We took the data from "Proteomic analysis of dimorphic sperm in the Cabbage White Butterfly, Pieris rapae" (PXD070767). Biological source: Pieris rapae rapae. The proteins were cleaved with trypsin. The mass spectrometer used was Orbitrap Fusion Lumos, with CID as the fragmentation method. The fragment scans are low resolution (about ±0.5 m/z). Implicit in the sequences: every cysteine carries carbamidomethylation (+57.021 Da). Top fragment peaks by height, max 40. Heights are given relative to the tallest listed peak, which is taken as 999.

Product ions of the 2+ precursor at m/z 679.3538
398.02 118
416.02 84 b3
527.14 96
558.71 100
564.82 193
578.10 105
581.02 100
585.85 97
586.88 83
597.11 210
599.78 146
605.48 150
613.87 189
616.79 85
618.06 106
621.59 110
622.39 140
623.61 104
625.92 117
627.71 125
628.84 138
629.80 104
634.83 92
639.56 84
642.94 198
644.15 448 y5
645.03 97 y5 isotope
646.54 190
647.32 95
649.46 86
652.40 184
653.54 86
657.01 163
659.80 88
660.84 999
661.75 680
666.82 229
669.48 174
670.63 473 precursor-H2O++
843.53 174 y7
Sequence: HDYVAKPCVLR, probability 90%
Modified residues: only the fixed ones
Bonds covered: 3 of 10
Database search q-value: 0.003
Order not fixed by the main ion series: H1-Y3, A5-K6, P7-R11